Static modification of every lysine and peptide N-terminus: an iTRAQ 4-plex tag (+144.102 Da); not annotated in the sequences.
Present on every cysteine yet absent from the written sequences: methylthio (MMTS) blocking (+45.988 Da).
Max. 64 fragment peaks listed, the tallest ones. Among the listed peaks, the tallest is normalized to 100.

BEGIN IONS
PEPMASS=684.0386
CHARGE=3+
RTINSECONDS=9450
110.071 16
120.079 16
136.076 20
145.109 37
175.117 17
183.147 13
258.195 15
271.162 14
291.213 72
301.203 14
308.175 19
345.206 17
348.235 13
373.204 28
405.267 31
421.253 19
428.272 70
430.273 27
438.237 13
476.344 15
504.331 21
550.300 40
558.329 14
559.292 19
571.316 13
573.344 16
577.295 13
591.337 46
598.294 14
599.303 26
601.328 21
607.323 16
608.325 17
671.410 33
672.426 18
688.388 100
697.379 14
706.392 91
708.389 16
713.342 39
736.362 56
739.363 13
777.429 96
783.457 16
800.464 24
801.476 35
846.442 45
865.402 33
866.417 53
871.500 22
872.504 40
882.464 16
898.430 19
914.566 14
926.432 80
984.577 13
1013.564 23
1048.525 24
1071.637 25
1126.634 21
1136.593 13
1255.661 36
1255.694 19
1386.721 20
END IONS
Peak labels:
* 291.213 = y1 +K
* 428.272 = y2 +H
* 591.337 = y3 +Y
* 688.388 = y4 +P
* 801.476 = y5 +L
* 914.566 = y6 +I
* 258.195 = b1 +L
* 405.267 = b2 +F
* 504.331 = b3 +V
* 706.392 = b5 +SD
* 777.429 = b6 +A
* 926.432 = b7 +C
* 573.344 = b4-H2O
* 476.344 = a3
* 898.430 = a7
* 110.071 = H immonium
* 120.079 = F immonium
* 136.076 = Y immonium
* 145.109 = whole tag
Proposed sequence: LFVSDACPLILPYHK 0.99
Modified residues: only the fixed ones
Formula: C91[13C]6H152N20[15N]2O22S2
Calculated monoisotopic mass: 2049.1035 Da
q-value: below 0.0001
Measured neutral mass: 2049.094 Da
Apparently also in the isolation window: YLEGEEISIAELQAALR, 3+, precursor 683.71. Ions: y1 175.117, b3 550.300, b4 607.323, b5 736.362, y7 800.464, b6 865.402, y8 871.500

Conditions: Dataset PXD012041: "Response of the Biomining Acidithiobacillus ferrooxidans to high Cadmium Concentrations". In terms of species, the sample is from Acidithiobacillus ferrooxidans ATCC 53993. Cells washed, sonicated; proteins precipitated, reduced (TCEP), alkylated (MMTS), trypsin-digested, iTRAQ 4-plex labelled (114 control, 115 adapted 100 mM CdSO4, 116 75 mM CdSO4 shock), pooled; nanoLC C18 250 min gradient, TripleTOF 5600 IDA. Recorded for this sample: strain: ATCC 53993; material: cells; itraq mix: control (114), adapted to 100 mM CdSO4 (115), 60 min shock in 75 mM CdSO4 (116). Peptides were generated by digestion with trypsin. Data were collected on TripleTOF 5600.